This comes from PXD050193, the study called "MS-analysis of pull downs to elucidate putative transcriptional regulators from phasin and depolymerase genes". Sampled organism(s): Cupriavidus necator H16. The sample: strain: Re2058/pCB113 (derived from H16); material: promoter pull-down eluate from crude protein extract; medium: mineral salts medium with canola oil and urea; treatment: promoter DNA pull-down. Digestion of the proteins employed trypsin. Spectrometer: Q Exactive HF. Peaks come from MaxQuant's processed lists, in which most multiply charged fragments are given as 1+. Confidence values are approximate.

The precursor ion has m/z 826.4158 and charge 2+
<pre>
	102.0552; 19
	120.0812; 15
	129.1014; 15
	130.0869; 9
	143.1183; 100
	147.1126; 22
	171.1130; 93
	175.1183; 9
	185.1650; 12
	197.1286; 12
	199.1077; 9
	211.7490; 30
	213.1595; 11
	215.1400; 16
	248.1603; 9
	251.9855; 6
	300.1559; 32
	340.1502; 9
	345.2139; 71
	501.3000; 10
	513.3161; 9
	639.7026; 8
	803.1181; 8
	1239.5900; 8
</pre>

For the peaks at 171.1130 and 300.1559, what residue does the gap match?
The two peaks differ by 129.0429; this matches glutamate (E), residue mass 129.0426.

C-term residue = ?
Lysine (K)

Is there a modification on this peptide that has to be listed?
Yes. Reportable: oxidation on M8.

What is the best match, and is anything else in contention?
1) GLEIDTFM(ox)LDGVPTK (99%)

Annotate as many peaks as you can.
147.1126  y1
248.1603  y2
345.2139  y3
501.3000  y5
1239.5900  y11
171.1130  b2
300.1559  b3
129.1014  y1-H2O
130.0869  y1-NH3
143.1183  a2
197.1286  internal VP
199.1077  internal PT
102.0552  imm. E
120.0812  imm. F

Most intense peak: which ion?
The ion observed at m/z 143.1183 is a2. It represents the first 2 residues (GL), charge 1+, minus CO.

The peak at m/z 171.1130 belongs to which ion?
Assignment for m/z 171.1130: b2, i.e. the first 2 residues (GL), charge 1+.

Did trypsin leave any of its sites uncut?
Count: 0.